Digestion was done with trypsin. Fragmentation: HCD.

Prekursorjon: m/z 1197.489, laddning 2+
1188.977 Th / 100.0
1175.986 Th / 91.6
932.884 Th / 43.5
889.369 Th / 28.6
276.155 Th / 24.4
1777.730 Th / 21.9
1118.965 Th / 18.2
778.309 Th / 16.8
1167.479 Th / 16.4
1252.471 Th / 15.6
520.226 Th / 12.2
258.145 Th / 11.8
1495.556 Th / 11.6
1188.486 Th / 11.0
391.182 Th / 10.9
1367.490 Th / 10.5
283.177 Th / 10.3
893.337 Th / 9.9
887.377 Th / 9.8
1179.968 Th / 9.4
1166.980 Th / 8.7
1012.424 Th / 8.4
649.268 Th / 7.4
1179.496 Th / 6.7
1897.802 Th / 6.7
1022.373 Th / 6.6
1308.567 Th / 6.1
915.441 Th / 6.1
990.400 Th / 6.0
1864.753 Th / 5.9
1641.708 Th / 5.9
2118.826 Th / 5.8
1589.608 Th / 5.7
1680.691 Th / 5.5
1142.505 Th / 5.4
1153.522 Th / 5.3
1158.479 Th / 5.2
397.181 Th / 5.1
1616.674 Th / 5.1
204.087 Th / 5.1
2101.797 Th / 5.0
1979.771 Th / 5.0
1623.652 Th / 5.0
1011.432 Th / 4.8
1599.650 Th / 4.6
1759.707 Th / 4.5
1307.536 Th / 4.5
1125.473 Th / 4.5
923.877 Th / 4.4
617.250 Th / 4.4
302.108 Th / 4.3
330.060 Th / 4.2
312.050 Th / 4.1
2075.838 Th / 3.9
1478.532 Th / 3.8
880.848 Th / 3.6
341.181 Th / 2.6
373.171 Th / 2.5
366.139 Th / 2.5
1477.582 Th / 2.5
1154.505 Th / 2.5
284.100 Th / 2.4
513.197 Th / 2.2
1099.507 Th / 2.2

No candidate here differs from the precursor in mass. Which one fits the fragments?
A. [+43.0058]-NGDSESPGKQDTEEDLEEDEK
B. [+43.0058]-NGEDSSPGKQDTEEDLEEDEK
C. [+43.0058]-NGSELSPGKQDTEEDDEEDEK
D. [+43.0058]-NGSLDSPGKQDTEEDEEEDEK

[+43.0058]-NGSLDSPGKQDTEEDEEEDEK, candidate D.

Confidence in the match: 0.99
Peak annotations:
m/z 258.145: y2-H2O
m/z 276.155: y2
m/z 283.177: internal-PGK
m/z 284.100: b3-H2O
m/z 302.108: b3
m/z 373.171: y3-H2O
m/z 391.182: y3
m/z 397.181: b4-H2O
m/z 513.197: b5-NH3
m/z 520.226: y4
m/z 617.250: b6
m/z 649.268: y5
m/z 778.309: y6
m/z 880.848: y15-NH3 2+
m/z 889.369: y15 2+
m/z 893.337: y7
m/z 923.877: y16-H2O 2+
m/z 932.884: y16 2+
m/z 990.400: y17 2+
m/z 1022.373: y8
m/z 1118.965: y20 2+
m/z 1125.473: b11-NH3
m/z 1142.505: b11
m/z 1188.486: p-H2O 2+
m/z 1188.977: p-NH3 2+
m/z 1252.471: y10
m/z 1367.490: y11
m/z 1478.532: y12-NH3
m/z 1495.556: y12
m/z 1599.650: b15-NH3
m/z 1616.674: b15
m/z 1623.652: y13
m/z 1680.691: y14
m/z 1759.707: y15-H2O
m/z 1777.730: y15
m/z 1864.753: y16
m/z 1979.771: y17
m/z 2075.838: y18-NH3
m/z 2101.797: b19-NH3
m/z 2118.826: b19